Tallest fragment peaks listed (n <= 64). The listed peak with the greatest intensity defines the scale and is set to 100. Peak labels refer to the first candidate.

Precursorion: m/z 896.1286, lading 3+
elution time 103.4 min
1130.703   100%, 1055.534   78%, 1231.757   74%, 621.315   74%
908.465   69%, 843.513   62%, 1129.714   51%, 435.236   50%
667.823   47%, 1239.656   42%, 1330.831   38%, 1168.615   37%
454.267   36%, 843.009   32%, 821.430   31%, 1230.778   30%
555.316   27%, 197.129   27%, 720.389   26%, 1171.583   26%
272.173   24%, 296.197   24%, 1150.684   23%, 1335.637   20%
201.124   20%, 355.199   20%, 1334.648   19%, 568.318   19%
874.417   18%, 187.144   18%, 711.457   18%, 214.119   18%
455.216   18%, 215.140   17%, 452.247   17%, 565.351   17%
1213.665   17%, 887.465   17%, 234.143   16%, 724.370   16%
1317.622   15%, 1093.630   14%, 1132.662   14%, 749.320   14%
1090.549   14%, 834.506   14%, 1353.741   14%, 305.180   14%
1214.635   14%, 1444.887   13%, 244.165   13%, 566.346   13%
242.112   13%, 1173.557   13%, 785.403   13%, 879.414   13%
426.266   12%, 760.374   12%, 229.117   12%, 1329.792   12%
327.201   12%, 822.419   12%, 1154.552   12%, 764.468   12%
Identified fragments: 435.236 (y(3) +PYR); 621.315 (y(4) +W); 720.389 (y(5) +V); 821.430 (y(6) +T); 908.465 (y(7) +S); 1055.534 (y(8) +F); 1168.615 (y(9) +L); 1239.656 (y(10) +A); 1171.583 (b(11)); 1334.648 (b(12) +Y); 568.318 (b(5)-H2O); 1154.552 (b(11)-NH3); 1317.622 (b(12)-NH3)
Proposed peptide: EPVFLAQTNGNYLALFSTVWPYR
Assignment confidence: 0.90
Chemical formula: C128H184N30O34 | Mass error: +1.8 ppm | Cleavages seen: 10 of 22 | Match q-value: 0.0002 | Protein: WD repeat-containing protein 25 (WDR25, Q64LD2) | Protein's organism: Homo sapiens | Order not shown by the fragments: E1-N11, P21-R23

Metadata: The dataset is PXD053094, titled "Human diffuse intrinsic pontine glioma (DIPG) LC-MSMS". Organism of origin: Homo sapiens. The study examines how H3.3K27M oncohistones drive CREB5/ID1 expression to sustain stem-like states in diffuse intrinsic pontine glioma cells, and how CREB5 cooperates with BRG1. Flag-tag immunoprecipitation coupled with mass spectrometry was used to identify interaction partners of a Flag-tagged bait, compared with an empty-vector control. The sample: material: anti-Flag immunoprecipitate from whole-cell lysate; extract: Flag affinity pull-down, SDS-PAGE gel bands. The protein sample was treated with trypsin for digestion. Note that the data were acquired on Q Exactive HF with HCD fragmentation.